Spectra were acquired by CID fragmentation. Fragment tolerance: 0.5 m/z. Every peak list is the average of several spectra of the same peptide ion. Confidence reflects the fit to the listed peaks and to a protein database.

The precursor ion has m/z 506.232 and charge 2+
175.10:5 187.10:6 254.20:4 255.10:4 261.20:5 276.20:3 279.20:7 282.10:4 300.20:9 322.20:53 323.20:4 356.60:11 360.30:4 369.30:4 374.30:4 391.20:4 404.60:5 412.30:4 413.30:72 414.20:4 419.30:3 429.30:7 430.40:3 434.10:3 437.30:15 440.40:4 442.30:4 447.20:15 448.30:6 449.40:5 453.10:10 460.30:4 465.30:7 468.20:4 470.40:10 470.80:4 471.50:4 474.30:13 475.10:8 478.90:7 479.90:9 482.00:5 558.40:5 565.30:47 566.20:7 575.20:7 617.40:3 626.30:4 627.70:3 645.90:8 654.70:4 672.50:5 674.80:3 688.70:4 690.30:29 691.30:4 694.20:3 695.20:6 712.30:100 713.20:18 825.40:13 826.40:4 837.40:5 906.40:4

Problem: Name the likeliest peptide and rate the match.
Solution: DAIM[Oxidation]QDFR [99%]

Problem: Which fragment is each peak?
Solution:
ion	m/z
y1	175.10
y2	322.20
y3	437.30
y4	565.30
y5	712.30
y5^2+	356.60
y6	825.40
y6^2+	413.30
b2	187.10
b3	300.20
b4	447.20
b5	575.20
b6	690.30
b7	837.40
b3-18	282.10
b4 M+1	448.30
y4 M+1	566.20
b6 M+1	691.30
y5 M+1	713.20
y6 M+1	826.40

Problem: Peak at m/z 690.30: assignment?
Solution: m/z 690.30 is identified as b6, representing the first 6 residues (DAIMQD), charge 1+.